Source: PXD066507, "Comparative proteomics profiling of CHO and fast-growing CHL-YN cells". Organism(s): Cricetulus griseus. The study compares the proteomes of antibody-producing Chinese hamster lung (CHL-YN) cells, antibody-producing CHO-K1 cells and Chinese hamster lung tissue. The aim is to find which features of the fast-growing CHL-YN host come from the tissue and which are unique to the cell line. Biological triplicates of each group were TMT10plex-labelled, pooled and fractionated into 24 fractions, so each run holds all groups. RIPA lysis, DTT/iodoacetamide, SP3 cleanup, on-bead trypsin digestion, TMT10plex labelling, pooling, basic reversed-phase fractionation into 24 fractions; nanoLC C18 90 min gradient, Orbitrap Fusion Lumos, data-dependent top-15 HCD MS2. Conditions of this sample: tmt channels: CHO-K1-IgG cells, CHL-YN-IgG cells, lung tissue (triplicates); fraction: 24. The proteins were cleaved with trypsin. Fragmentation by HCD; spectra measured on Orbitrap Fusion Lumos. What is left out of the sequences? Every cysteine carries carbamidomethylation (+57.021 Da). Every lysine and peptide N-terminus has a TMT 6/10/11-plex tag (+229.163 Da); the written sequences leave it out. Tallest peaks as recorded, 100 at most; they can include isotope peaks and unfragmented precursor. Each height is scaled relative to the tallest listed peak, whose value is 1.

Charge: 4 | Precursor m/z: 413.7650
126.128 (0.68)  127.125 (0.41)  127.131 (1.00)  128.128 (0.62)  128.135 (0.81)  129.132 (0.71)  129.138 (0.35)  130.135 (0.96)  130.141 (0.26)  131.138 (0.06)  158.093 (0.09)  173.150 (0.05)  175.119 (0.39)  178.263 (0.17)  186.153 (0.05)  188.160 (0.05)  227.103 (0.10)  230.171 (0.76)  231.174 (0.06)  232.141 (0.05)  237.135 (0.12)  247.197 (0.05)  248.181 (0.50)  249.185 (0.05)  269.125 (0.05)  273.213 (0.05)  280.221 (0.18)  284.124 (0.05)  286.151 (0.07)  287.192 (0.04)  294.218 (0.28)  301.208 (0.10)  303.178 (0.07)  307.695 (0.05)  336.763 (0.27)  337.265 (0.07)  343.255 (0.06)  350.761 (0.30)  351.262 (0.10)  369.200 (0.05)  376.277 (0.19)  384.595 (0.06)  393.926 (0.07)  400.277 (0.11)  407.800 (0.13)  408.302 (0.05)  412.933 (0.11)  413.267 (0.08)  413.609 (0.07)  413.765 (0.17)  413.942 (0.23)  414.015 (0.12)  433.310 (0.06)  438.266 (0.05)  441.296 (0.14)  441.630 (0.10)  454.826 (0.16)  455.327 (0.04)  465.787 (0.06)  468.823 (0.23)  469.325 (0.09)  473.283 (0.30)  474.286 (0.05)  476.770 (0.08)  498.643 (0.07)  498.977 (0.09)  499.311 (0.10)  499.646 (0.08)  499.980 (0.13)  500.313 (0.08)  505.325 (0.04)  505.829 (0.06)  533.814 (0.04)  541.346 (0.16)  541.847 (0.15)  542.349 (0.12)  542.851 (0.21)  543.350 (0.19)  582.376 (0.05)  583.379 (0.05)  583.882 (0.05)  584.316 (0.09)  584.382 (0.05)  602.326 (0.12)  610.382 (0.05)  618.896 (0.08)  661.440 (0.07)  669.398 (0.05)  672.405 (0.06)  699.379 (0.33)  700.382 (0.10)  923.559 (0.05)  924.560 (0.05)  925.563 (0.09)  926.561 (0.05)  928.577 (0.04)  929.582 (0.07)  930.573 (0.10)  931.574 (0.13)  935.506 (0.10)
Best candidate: KLPRPEGLQR
Estimated probability: 99%
Precursor error: +0.6 ppm
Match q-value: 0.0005
Neutral mass: 1651.031 Da
Residues the ladder does not order: P3-R4
Peak labels: [(126.13, "reporter ion"), (127.13, "reporter ion"), (127.13, "reporter ion"), (128.13, "reporter ion"), (128.14, "reporter ion"), (129.13, "reporter ion"), (129.14, "reporter ion"), (130.14, "reporter ion"), (130.14, "reporter ion"), (131.14, "reporter ion"), (158.09, "y1-17"), (175.12, "y1"), (230.17, "whole tag"), (231.17, "whole tag iso1"), (284.12, "internal PEG"), (286.15, "y2-17"), (294.22, "b1^2"), (303.18, "y2"), (350.76, "b2^2"), (351.26, "b2^2 iso1"), (393.93, "b6^3"), (413.77, "precursor^4"), (414.02, "precursor^4 iso1"), (468.82, "b4-17^2"), (469.33, "b4-17^2 iso1"), (473.28, "y4"), (474.29, "y4 iso1"), (476.77, "y8^2"), (584.32, "y5-18"), (602.33, "y5"), (610.38, "b7-17^2"), (618.90, "b7^2"), (699.38, "y6"), (700.38, "y6 iso1"), (935.51, "y8-17")]